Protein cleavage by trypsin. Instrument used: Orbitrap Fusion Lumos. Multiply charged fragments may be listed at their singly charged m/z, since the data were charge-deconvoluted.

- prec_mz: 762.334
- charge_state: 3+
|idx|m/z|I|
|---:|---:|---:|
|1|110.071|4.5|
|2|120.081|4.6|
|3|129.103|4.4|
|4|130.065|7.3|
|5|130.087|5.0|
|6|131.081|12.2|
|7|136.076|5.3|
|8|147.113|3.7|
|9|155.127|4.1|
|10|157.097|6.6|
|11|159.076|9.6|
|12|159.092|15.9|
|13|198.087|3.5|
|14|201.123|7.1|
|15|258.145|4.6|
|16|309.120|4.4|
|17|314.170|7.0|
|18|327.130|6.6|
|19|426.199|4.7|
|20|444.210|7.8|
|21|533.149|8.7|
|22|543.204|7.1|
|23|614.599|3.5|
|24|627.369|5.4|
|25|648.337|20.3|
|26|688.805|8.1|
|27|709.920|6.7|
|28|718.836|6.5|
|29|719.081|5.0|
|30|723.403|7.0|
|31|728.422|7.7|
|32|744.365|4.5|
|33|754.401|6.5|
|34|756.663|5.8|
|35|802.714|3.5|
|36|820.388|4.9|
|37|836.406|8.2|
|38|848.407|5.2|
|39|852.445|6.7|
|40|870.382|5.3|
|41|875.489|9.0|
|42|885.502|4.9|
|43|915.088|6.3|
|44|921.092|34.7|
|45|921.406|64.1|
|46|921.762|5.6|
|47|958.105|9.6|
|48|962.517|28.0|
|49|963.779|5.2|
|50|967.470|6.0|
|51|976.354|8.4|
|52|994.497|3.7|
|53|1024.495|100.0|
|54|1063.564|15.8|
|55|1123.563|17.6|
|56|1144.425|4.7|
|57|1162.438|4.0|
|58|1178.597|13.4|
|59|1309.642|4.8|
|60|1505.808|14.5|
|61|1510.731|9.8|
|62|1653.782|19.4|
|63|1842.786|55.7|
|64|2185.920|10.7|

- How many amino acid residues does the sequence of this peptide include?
  Its length is 21 residues.

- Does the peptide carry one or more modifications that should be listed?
  Yes. On the peptide: carbamidomethylation on C7, carbamidomethylation on C8 and a heavy SILAC label on K21.

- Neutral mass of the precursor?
  2283.980 Da, from (m/z − 1.00728) × 3.

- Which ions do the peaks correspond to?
  y1 155.127 | y7 723.403 | y8 852.445 | y9 967.470 | y10 1024.495 | y11 1123.563 | y12 1309.642 | y20 2185.920 | b2 157.097 | b3 258.145 | b5 444.210 | b9 976.354 | b10 1162.438 | b5-H2O 426.199 | b10-H2O 1144.425 | a2 129.103 | precursor-NH3+++ 756.663 | internal GT-CO 131.081 | internal GT 159.076 | internal PC(cam)C(cam)D 533.149 | immonium H 110.071 | immonium F 120.081 | immonium W 159.092

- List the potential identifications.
  VGTGEPC(cam)C(cam)DWVGDEGAGHFVK(+8)
Probability correct: 99%
Alternatives: nothing close

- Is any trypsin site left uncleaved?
  The peptide contains none.

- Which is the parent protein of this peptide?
  6-phosphogluconate dehydrogenase, decarboxylating (PGD, P52209), residues 164 to 184.

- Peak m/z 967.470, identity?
  At m/z 967.470: y9, corresponding to the last 9 residues (DEGAGHFVK), charge 1+.